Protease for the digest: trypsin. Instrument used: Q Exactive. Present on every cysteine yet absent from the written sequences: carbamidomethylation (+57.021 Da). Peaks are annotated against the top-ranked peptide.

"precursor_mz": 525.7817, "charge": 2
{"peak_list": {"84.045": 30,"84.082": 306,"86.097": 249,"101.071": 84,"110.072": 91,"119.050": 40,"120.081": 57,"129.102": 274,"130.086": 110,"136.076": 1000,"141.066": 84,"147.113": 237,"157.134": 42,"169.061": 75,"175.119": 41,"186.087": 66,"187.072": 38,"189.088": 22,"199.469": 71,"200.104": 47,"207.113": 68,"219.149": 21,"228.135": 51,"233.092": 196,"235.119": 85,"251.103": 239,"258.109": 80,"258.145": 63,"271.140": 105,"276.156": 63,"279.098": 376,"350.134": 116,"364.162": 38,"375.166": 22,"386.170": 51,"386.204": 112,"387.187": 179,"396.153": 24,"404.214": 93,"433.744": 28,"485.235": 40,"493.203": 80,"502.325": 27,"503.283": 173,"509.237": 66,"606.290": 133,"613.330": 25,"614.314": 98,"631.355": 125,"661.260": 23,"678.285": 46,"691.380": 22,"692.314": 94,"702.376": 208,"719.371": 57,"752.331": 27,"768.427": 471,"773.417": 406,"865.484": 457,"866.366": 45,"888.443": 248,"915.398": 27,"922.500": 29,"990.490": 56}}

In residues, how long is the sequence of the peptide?
Its length is 9 residues.

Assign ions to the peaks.
147.11  y1 +K
502.33  y4 +EIL
768.43  y6 +HE
865.48  y7 +P
186.09  b2 +AN
678.29  b6
129.10  y1-H2O
130.09  y1-NH3
169.06  b2-NH3
661.26  b6-NH3
387.19  b7-H2O++
364.16  int PHE
396.15  int HEE
493.20  int PHEE
509.24  int HEEI
606.29  int PHEEI
719.37  int PHEEIL
84.05  immonium E-H2O
84.08  immonium K-NH3
86.10  immonium L/I
110.07  immonium H

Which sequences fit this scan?
1. ANPHEEILK 0.99
Probable co-eluting peptide: YDAAQVQEK, 2+, precursor 526.26. Ions: y2 276.16, b2 279.10, b3 350.13, y3 404.21, y4 503.28, y6 702.38, y7 773.42, y8 888.44